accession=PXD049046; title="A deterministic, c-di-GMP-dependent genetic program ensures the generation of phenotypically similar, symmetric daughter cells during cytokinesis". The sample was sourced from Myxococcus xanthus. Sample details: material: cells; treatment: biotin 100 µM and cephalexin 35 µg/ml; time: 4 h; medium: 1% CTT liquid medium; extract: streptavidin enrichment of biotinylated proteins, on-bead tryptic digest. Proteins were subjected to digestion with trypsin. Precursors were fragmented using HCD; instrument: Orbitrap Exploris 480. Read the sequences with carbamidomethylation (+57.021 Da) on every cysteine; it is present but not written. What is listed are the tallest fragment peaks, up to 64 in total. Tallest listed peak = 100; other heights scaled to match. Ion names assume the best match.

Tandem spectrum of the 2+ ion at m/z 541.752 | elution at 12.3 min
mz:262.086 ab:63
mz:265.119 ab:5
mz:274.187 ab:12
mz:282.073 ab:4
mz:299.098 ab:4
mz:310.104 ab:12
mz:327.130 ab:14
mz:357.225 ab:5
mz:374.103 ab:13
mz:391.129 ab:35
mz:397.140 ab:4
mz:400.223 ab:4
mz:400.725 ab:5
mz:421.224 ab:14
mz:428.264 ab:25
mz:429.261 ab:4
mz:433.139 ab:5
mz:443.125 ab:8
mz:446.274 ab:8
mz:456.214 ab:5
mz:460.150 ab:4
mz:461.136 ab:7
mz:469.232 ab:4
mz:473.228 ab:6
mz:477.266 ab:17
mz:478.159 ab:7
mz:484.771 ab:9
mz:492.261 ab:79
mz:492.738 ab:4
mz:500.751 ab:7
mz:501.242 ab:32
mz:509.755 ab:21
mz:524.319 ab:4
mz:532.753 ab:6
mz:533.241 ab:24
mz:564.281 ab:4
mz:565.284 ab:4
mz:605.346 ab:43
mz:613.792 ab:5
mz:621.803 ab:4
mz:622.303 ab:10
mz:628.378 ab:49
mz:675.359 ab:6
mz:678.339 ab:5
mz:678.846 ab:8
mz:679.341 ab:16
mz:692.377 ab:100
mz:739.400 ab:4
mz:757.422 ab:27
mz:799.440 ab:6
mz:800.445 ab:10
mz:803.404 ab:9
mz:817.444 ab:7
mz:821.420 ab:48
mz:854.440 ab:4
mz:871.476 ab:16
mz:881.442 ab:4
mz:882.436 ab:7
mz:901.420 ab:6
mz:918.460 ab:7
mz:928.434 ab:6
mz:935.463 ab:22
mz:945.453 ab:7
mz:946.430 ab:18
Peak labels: [(274.187, "y2"), (421.224, "y3"), (492.261, "y4"), (605.346, "y5"), (692.377, "y6"), (821.420, "y7"), (935.463, "y8"), (262.086, "b2"), (391.129, "b3"), (478.159, "b4"), (357.225, "y3-CH4SO"), (428.264, "y4-CH4SO"), (628.378, "y6-CH4SO"), (757.422, "y7-CH4SO"), (803.404, "y7-H2O"), (327.130, "b3-CH4SO"), (374.103, "b3-NH3"), (460.150, "b4-H2O"), (461.136, "b4-NH3"), (509.755, "parent-CH4SO^2"), (532.753, "parent-H2O^2"), (533.241, "parent-NH3^2")]
Ranked matches:
* M(+15.99)NESIAM(+15.99)VR (almost certain)
Modifications: oxidation on M1 and oxidation on M7
Molecular formula: C42H75N13O16S2
Calculated monoisotopic mass: 1081.4896 Da
Bond coverage: 7 of 8
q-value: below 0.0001
Neutral mass: 1081.489 Da
Order not shown by the fragments: V8-R9